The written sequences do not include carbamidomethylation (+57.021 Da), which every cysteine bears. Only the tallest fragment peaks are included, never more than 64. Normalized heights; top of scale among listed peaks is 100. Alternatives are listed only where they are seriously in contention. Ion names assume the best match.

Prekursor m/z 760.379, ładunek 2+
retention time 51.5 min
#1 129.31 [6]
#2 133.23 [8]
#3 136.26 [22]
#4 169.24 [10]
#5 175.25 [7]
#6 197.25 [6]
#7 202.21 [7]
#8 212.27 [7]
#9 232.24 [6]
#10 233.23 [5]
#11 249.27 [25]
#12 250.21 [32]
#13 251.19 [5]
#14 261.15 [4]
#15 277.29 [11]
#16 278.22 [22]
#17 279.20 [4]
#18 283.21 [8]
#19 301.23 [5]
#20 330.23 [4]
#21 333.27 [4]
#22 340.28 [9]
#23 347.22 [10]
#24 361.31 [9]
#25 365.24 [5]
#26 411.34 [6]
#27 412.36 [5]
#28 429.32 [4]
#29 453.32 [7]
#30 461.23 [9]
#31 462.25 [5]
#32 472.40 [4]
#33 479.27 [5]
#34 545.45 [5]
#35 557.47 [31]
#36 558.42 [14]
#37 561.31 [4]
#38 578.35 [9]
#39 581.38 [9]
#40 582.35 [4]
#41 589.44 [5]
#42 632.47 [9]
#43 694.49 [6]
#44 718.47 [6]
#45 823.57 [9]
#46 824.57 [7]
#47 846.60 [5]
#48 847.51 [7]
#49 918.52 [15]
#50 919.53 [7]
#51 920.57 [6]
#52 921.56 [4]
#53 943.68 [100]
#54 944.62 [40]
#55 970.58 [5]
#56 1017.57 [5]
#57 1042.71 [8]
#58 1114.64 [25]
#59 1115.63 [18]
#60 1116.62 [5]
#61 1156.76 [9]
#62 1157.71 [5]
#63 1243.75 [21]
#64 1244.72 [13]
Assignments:
y1: 175.25
y2: 361.31
y4: 589.44
y5: 718.47
y6: 847.51
y7: 918.52
y8: 1017.57
y9: 1114.64
y10: 1243.75
b2: 277.29
y3-H2O: 472.40
a2: 249.27
immonium Y: 136.26
y7 13C: 919.53
y9 13C: 1115.63
y10 13C: 1244.72
Proposed peptide: LYEPVAEEVEWR
Certainty: secure, 99%
Not ruled out: none in contention
Modified residues: none | Theoretical neutral mass: 1518.7355 Da | Bond coverage: 9 of 11 | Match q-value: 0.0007 | Source protein: CS domain-containing protein (Tb11.01.3290, Q383D2) | Observed mass: 1518.743 Da

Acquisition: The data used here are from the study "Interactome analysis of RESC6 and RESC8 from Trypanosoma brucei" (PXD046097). Sampled organism(s): Trypanosoma brucei. Experimental condition: strain: procyclic form 29-13; material: mitochondrial extract; extract: streptavidin pulldown of biotinylated proteins; genotype: parental (no TurboID). Digestion enzyme: trypsin. Instrument and fragmentation method: Orbitrap Fusion Lumos, HCD. Low-resolution MS/MS; allow 0.5 m/z on fragment masses.